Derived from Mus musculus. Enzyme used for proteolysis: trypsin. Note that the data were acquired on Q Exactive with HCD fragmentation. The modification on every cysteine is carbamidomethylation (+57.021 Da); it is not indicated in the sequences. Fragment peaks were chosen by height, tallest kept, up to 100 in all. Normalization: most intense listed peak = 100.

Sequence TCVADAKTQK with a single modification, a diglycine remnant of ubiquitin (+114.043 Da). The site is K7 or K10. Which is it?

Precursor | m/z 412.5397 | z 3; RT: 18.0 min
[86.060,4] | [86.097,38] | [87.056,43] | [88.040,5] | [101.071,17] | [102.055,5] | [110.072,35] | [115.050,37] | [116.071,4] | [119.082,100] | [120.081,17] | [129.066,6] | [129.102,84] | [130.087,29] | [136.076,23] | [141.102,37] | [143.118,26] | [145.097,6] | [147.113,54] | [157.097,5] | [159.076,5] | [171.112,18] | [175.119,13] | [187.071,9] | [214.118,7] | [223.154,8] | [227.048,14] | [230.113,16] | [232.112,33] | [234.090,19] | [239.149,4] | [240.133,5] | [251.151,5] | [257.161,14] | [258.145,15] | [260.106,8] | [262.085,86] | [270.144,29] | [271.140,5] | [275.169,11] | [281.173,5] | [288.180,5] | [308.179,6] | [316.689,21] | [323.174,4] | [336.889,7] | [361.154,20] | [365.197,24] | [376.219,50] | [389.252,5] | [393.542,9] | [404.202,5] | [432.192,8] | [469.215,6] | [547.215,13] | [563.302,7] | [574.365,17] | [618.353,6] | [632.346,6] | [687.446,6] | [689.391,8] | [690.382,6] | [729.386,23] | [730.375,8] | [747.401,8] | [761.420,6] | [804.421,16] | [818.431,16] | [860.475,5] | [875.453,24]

K7 carries the modification: TCVADAK[GG]TQK. On the basis of y1 at 147.113, y2 at 275.169 and y3 at 376.219, the site that fits is K7, not K10.

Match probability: 99%
Annotation: immonium D = 88.040 | immonium Q = 101.071 | y1-H2O = 129.102 | y1-NH3 = 130.087 | y1 = 147.113 | a2 = 234.090 | y2-H2O = 257.161 | y2-NH3 = 258.145 | b2 = 262.085 | y2 = 275.169 | b3 = 361.154 | y3 = 376.219 | b4 = 432.192 | b5 = 547.215 | y4 = 618.353 | y5 = 689.391 | y6 = 804.421 | y7 = 875.453